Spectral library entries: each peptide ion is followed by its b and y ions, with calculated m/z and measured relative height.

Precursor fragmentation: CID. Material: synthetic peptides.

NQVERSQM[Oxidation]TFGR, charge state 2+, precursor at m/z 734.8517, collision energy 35
- 232.140 | 0.03 <y2>
- 243.109 | 0.17 <b2>
- 342.177 | 0.18 <b3>
- 378.179 | 0.02 <y6²⁺>
- 379.209 | 0.23 <y3>
- 421.695 | 0.01 <y7²⁺>
- 421.709 | 0.01 <b7²⁺>
- 471.220 | 0.10 <b4>
- 480.257 | 0.20 <y4>
- 495.227 | 0.02 <b8²⁺>
- 499.745 | 1.00 <y8²⁺>
- 545.751 | 0.04 <b9²⁺>
- 564.267 | 0.09 <y9²⁺>
- 613.801 | 0.07 <y10²⁺>
- 619.285 | 0.04 <b10²⁺>
- 627.292 | 0.36 <y5>
- 627.321 | 0.36 <b5>
- 677.830 | 0.13 <y11²⁺>
- 714.353 | 0.21 <b6>
- 755.350 | 0.08 <y6>
- 842.383 | 0.58 <y7>
- 842.411 | 0.58 <b7>
- 989.447 | 0.16 <b8>
- 998.484 | 0.03 <y8>
- 1090.495 | 0.10 <b9>
- 1127.526 | 0.02 <y9>
- 1226.595 | 0.01 <y10>
- 1237.563 | 0.08 <b10>
- 1294.584 | 0.15 <b11>
- 1354.653 | 0.01 <y11>

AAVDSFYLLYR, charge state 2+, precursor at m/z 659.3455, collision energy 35
- 242.150 | 0.08 <b3>
- 338.182 | 1.00 <y2>
- 357.177 | 0.11 <b4>
- 364.211 | 0.01 <y5²⁺>
- 444.209 | 0.11 <b5>
- 451.266 | 0.66 <y3>
- 538.774 | 0.01 <y8²⁺>
- 564.350 | 0.53 <y4>
- 588.308 | 0.52 <y9²⁺>
- 591.277 | 0.29 <b6>
- 623.827 | 0.02 <y10²⁺>
- 727.414 | 0.90 <y5>
- 754.341 | 0.22 <b7>
- 867.425 | 0.34 <b8>
- 874.482 | 0.44 <y6>
- 961.514 | 0.44 <y7>
- 980.509 | 0.66 <b9>
- 1076.541 | 0.69 <y8>
- 1143.572 | 0.15 <b10>
- 1175.609 | 0.18 <y9>
- 1246.647 | 0.01 <y10>

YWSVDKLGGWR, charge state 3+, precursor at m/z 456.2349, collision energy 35
- 175.119 | 0.01 <y1>
- 181.103 | 0.01 <y2²⁺>
- 209.614 | 0.01 <y3²⁺>
- 238.124 | 0.01 <y4²⁺>
- 294.666 | 0.01 <y5²⁺>
- 350.150 | 0.19 <b2>
- 358.714 | 0.01 <y6²⁺>
- 361.198 | 0.01 <y2>
- 390.190 | 0.01 <b6²⁺>
- 416.227 | 0.03 <y7²⁺>
- 418.220 | 0.01 <y3>
- 437.182 | 0.01 <b3>
- 446.732 | 0.01 <b7²⁺>
- 465.761 | 0.02 <y8²⁺>
- 475.241 | 0.04 <y4>
- 475.243 | 0.04 <b8²⁺>
- 503.753 | 0.01 <b9²⁺>
- 509.277 | 1.00 <y9²⁺>
- 536.250 | 0.01 <b4>
- 588.325 | 0.01 <y5>
- 602.317 | 0.06 <y10²⁺>
- 651.277 | 0.01 <b5>
- 716.420 | 0.01 <y6>
- 779.372 | 0.01 <b6>
- 831.447 | 0.01 <y7>
- 892.456 | 0.01 <b7>
- 930.516 | 0.01 <y8>
- 949.478 | 0.01 <b8>
- 1017.548 | 0.01 <y9>

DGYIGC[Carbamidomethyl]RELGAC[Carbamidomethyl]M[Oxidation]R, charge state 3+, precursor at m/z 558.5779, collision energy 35
- 173.056 | 0.01 <b2>
- 175.119 | 0.01 <y1>
- 241.596 | 0.01 <y3²⁺>
- 277.115 | 0.01 <y4²⁺>
- 305.625 | 0.02 <y5²⁺>
- 322.154 | 0.01 <y2>
- 336.119 | 0.25 <b3>
- 362.167 | 0.02 <y6²⁺>
- 411.682 | 0.01 <b7²⁺>
- 426.689 | 0.01 <y7²⁺>
- 449.203 | 0.12 <b4>
- 476.203 | 0.05 <b8²⁺>
- 482.185 | 0.05 <y3>
- 504.739 | 0.03 <y8²⁺>
- 506.225 | 0.03 <b5>
- 532.745 | 0.14 <b9²⁺>
- 553.222 | 0.02 <y4>
- 561.256 | 0.01 <b10²⁺>
- 584.755 | 0.09 <y9²⁺>
- 596.774 | 0.03 <b11²⁺>
- 610.244 | 0.25 <y5>
- 613.265 | 1.00 <y10²⁺>
- 666.255 | 0.01 <b6>
- 669.807 | 0.78 <y11²⁺>
- 676.790 | 0.01 <b12²⁺>
- 723.328 | 0.03 <y6>
- 750.307 | 0.01 <b13²⁺>
- 751.339 | 0.04 <y12²⁺>
- 779.850 | 0.01 <y13²⁺>
- 822.356 | 0.01 <b7>
- 852.370 | 0.01 <y7>
- 951.399 | 0.02 <b8>
- 1008.471 | 0.01 <y8>
- 1064.483 | 0.01 <b9>
- 1121.504 | 0.01 <b10>
- 1192.542 | 0.01 <b11>

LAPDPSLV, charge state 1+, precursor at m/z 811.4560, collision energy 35
- 231.170 | 0.01 <y2>
- 282.181 | 0.01 <b3>
- 318.202 | 0.01 <y3>
- 397.208 | 0.03 <b4>
- 415.255 | 0.26 <y4>
- 494.261 | 0.01 <b5>
- 530.282 | 0.01 <y5>
- 581.293 | 0.03 <b6>
- 627.335 | 1.00 <y6>
- 694.377 | 0.25 <b7>
- 698.372 | 0.02 <y7>

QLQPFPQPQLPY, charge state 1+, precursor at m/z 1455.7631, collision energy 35
- 467.261 | 0.02 <b4>
- 520.277 | 0.01 <y4>
- 614.330 | 0.01 <b5>
- 617.329 | 0.31 <y5>
- 711.382 | 0.03 <b6>
- 745.388 | 0.01 <y6>
- 839.441 | 0.19 <b7>
- 842.441 | 0.63 <y7>
- 936.494 | 0.06 <b8>
- 989.509 | 0.02 <y8>
- 1064.552 | 0.08 <b9>
- 1086.562 | 1.00 <y9>
- 1177.636 | 0.76 <b10>
- 1214.620 | 0.15 <y10>
- 1274.689 | 0.06 <b11>
- 1327.704 | 0.02 <y11>

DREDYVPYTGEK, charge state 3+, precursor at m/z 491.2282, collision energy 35
- 147.113 | 0.01 <y1>
- 167.092 | 0.01 <y3²⁺>
- 201.093 | 0.01 <b3²⁺>
- 272.135 | 0.01 <b2>
- 276.155 | 0.01 <y2>
- 299.148 | 0.01 <y5²⁺>
- 333.177 | 0.01 <y3>
- 340.138 | 0.02 <b5²⁺>
- 347.674 | 0.90 <y6²⁺>
- 389.672 | 0.73 <b6²⁺>
- 397.208 | 0.03 <y7²⁺>
- 401.178 | 0.01 <b3>
- 434.225 | 0.02 <y4>
- 438.198 | 0.02 <b7²⁺>
- 516.205 | 0.01 <b4>
- 536.253 | 0.01 <y9²⁺>
- 570.254 | 0.01 <b9²⁺>
- 597.288 | 0.03 <y5>
- 600.775 | 0.01 <y10²⁺>
- 663.286 | 0.01 <b11²⁺>
- 679.268 | 0.40 <b5>
- 694.341 | 1.00 <y6>
- 778.337 | 0.39 <b6>
- 793.409 | 0.01 <y7>
- 1038.453 | 0.01 <b8>
- 1196.522 | 0.01 <b10>

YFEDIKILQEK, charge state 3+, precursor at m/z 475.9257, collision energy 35
- 147.113 | 0.01 <y1>
- 259.153 | 0.01 <y4²⁺>
- 276.155 | 0.01 <y2>
- 311.139 | 0.17 <b2>
- 315.695 | 0.02 <y5²⁺>
- 379.742 | 0.02 <y6²⁺>
- 398.697 | 0.01 <b6²⁺>
- 404.214 | 0.02 <y3>
- 436.284 | 0.83 <y7²⁺>
- 440.182 | 0.02 <b3>
- 455.239 | 0.01 <b7²⁺>
- 493.798 | 0.06 <y8²⁺>
- 511.781 | 0.01 <b8²⁺>
- 517.298 | 0.04 <y4>
- 555.209 | 0.28 <b4>
- 558.319 | 1.00 <y9²⁺>
- 575.811 | 0.01 <b9²⁺>
- 630.382 | 0.08 <y5>
- 631.853 | 0.61 <y10²⁺>
- 640.332 | 0.02 <b10²⁺>
- 668.293 | 0.01 <b5>
- 758.477 | 0.01 <y6>
- 796.388 | 0.01 <b6>
- 871.561 | 0.01 <y7>
- 909.472 | 0.01 <b7>
- 986.588 | 0.01 <y8>
- 1022.556 | 0.01 <b8>
- 1150.614 | 0.01 <b9>